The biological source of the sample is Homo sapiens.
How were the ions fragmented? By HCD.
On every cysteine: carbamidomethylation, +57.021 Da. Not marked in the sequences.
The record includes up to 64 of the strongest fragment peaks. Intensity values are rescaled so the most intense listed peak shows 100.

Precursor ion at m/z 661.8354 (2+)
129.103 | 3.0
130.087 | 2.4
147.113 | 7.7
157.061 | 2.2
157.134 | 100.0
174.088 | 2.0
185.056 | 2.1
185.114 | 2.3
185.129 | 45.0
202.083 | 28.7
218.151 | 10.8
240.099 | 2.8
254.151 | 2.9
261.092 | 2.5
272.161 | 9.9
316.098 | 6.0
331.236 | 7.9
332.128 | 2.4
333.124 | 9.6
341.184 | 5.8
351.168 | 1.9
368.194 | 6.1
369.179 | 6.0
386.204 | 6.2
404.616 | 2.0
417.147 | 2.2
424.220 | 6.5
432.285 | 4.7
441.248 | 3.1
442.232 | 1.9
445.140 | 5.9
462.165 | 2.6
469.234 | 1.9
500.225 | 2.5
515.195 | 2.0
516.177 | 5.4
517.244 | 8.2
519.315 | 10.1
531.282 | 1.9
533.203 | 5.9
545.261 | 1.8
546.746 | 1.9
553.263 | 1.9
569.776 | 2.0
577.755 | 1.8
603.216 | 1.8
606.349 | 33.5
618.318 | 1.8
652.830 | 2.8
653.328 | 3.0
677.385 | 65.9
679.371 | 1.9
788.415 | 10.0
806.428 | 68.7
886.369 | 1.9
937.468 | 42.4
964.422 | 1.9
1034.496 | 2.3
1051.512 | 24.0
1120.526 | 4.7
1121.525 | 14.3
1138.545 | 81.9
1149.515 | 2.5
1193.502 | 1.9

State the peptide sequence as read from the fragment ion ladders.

The precursor appears at m/z 661.8354 with charge 2+; its neutral mass is 1321.656 Da.

y-ion ladder, read starting at the C-terminus, from H2O plus a proton (19.018):
y1 147.113: +128.095 = K
y2 218.151: +71.038 = A
y3 331.236: +113.085 = L/I
y4 432.285: +101.049 = T
y5 519.315: +87.030 = S
y6 606.349: +87.034 = S
y7 677.385: +71.036 = A
y8 806.428: +129.043 = E
y9 937.468: +131.040 = M
y10 1051.512: +114.044 = N
y11 1138.545: +87.033 = S
Intact peptide (MH+) less the final y ion: 184.12 = possibly A + L/I (order not shown)

b series, read from the N-terminus, starting from a proton (1.007):
b2 185.129: +184.122 = possibly A + L/I (order not shown)
b3 272.161: +87.032 = S
b4 386.204: +114.043 = N
b5 517.244: +131.040 = M

These singly charged ions give only part of the sequence: (184.122 Da)SNMEASSTLAK. Any L could be I.

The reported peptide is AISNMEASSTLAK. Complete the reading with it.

Gap 184.122 -> AI (184.121)
Whole peptide: calculated 1321.655 Da, measured 1321.656.

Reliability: 0.99
Marked peaks:
147.113,y1
218.151,y2
331.236,y3
432.285,y4
519.315,y5
606.349,y6
677.385,y7
806.428,y8
937.468,y9
469.234,y9 2+
1051.512,y10
1138.545,y11
569.776,y11 2+
185.129,b2
272.161,b3
386.204,b4
517.244,b5
129.103,y1-H2O
130.087,y1-NH3
788.415,y8-H2O
1120.526,y11-H2O
1121.525,y11-NH3
254.151,b3-H2O
368.194,b4-H2O
369.179,b4-NH3
157.134,a2
652.830,precursor-H2O 2+
653.328,precursor-NH3 2+
174.088,internal SN-CO
202.083,internal SN
261.092,internal ME
332.128,internal MEA
333.124,internal SNM
462.165,internal SNME